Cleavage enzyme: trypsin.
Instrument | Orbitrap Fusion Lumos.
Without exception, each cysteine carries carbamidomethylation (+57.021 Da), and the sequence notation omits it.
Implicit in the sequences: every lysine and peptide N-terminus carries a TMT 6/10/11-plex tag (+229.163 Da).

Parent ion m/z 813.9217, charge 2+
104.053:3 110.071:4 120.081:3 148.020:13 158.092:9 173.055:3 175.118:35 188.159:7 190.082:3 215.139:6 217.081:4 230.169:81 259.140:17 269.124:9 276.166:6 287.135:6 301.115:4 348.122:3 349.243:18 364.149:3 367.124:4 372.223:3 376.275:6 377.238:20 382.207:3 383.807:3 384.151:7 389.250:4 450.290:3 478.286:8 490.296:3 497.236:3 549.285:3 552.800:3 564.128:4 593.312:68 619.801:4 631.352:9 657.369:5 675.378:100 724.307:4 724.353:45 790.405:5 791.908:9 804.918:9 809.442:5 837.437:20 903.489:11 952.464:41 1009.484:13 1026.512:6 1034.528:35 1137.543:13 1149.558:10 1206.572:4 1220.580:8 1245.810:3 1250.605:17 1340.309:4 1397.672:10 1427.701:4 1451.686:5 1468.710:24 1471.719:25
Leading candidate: FTDMIDGQTITR
Match probability: 0.99
Modified residues: only the fixed ones
Formula: C67[13C]4H116N17[15N]O23S
Calculated monoisotopic mass: 1625.8286 Da
Error: +0.2 ppm
Backbone bonds with an ion: 11 of 11
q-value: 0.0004
Order not fixed by the main ion series: none
Matched peaks:
104.053 3 immonium M
110.071 4 n/a
120.081 3 immonium F
148.020 13 n/a
158.092 9 y1-NH3
173.055 3 DG internal
175.118 35 y1
188.159 7 n/a
190.082 3 n/a
215.139 6 TI internal
217.081 4 TD internal
230.169 81 cleaved tag
259.140 17 y2-NH3
269.124 9 GQT-H2O internal
276.166 6 y2
287.135 6 GQT internal
301.115 4 DGQ internal
348.122 3 TDM internal
349.243 18 a1
364.149 3 n/a
367.124 4 n/a
372.223 3 y3-NH3
376.275 6 n/a
377.238 20 b1
382.207 3 n/a
383.807 3 n/a
384.151 7 n/a
389.250 4 y3
450.290 3 a2
478.286 8 b2
490.296 3 y4
497.236 3 n/a
549.285 3 n/a
552.800 3 n/a
564.128 4 n/a
593.312 68 b3
619.801 4 n/a
631.352 9 n/a
657.369 5 y6-H2O
675.378 100 y6
724.307 4 n/a
724.353 45 b4
790.405 5 y7
791.908 9 n/a
804.918 9 parent-H2O++
809.442 5 a5
837.437 20 b5
903.489 11 y8
952.464 41 b6
1009.484 13 b7
1026.512 6 n/a
1034.528 35 y9
1137.543 13 b8
1149.558 10 y10
1206.572 4 n/a
1220.580 8 b9-H2O
1245.810 3 n/a
1250.605 17 y11
1340.309 4 n/a
1397.672 10 n/a
1427.701 4 n/a
1451.686 5 n/a
1468.710 24 n/a
1471.719 25 n/a